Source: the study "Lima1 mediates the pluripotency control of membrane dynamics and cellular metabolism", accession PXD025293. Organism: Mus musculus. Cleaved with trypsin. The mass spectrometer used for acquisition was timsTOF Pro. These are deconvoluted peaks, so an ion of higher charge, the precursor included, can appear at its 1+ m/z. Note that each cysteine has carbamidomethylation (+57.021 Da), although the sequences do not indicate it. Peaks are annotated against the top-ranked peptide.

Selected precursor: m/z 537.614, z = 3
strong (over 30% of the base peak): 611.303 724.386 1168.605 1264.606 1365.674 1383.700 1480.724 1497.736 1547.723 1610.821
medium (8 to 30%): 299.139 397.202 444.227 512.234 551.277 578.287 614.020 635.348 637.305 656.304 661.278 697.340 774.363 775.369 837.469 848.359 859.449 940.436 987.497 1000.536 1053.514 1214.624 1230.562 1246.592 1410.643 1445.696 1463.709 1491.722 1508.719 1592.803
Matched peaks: 512.234 -> y4, 611.303 -> y5, 724.386 -> y6, 837.469 -> y7, 1168.605 -> y10, 1383.700 -> y12, 1497.736 -> y13, 637.305 -> b6, 774.363 -> b7, 444.227 -> b8^2+, 1000.536 -> b9, 1214.624 -> b11, 1480.724 -> y13-17, 1610.821 -> p
Match: LNTNHGHILVDYSK, probability 99%
Modified residues: none | Molecular formula: C71H111N21O22 | Calculated mass: 1609.8213 Da | Bond coverage: 9 of 13 | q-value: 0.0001 | Observed mass: 1609.820 Da | Peptide ends: one end was not made by the enzyme | Order not shown by the fragments: T3-N4, H5-G6, Y12-K14